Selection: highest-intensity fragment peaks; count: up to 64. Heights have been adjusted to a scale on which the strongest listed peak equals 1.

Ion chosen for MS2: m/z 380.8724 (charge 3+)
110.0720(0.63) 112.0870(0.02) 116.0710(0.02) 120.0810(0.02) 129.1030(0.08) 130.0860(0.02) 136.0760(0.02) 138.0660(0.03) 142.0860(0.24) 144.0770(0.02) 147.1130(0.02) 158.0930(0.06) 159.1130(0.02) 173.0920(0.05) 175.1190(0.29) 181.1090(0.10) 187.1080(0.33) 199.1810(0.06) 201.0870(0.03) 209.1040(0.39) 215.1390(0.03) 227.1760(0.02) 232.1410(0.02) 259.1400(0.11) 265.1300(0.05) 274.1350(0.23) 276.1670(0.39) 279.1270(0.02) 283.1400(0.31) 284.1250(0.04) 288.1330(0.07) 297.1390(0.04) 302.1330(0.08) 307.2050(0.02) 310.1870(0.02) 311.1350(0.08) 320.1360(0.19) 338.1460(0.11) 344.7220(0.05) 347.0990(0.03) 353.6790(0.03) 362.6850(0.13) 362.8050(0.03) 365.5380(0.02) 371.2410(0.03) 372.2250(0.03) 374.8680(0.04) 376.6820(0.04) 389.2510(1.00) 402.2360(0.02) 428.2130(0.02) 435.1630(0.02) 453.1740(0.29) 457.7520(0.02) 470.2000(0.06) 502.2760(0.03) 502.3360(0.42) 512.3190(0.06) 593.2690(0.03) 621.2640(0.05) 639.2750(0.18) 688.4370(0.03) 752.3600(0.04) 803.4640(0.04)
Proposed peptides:
#1 HAEDK(cm)LITR (moderate)
Measured neutral mass: 1139.595 Da
Peaks accounted for: Imm-H = 110.07; Imm-R-NH3 = 112.09; y(1)-NH3 = 158.09; int(AE-CO) = 173.09; y(1) = 175.12; a(2) = 181.11; int(LI-CO) = 199.18; int(AE) = 201.09; b(2) = 209.10; int(IT) = 215.14; int(LI) = 227.18; y(2)-NH3 = 259.14; y(2) = 276.17; int(DK(cm)) = 302.13; b(5)-H2O^2 = 311.14; b(3) = 338.15; y(5)^2 = 344.72; y(3)-H2O = 371.24; y(3)-NH3 = 372.23; prec-H2O^3 = 374.87; b(6)^2 = 376.68; y(3) = 389.25; y(6)^2 = 402.24; b(4)-H2O = 435.16; b(4) = 453.17; y(7)-H2O^2 = 457.75; y(8)^2 = 502.28; y(4) = 502.34; b(5)-H2O = 621.26; b(5) = 639.28; y(5) = 688.44; b(6) = 752.36; y(6) = 803.46

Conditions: The sample was digested using trypsin. Recorded on Q Exactive HF-X.